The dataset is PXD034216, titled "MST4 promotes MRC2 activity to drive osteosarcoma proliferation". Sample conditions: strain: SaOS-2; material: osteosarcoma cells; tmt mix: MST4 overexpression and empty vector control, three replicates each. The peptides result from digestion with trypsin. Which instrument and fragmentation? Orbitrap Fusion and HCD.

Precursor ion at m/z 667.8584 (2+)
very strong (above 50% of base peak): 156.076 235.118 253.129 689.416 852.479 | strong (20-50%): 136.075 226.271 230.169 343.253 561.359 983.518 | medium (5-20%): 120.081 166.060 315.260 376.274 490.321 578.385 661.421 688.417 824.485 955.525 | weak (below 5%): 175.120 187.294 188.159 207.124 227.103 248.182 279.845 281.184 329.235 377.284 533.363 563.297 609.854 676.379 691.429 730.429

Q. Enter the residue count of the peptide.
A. It contains 9 residues.

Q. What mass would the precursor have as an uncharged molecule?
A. 1333.702 Da, obtained as 2 × (m/z − 1.00728).

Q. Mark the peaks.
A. y1 at 156.076, y2 at 253.129, b1 at 343.253, b2 at 490.321, b3 at 561.359, b4 at 689.416, b5 at 852.479, b6 at 983.518, y2-H2O at 235.118, a1 at 315.260, a3 at 533.363, a4 at 661.421, a5 at 824.485, a6 at 955.525, immonium F at 120.081, immonium Y at 136.075, tag ion at 230.169

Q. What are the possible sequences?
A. (+229.16)-IFAQYMVPH
Confidence: 99%
Lower-ranked matches: none in contention

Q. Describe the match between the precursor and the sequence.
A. Using the theoretical m/z of 667.8601, one obtains an error of -2.5 ppm.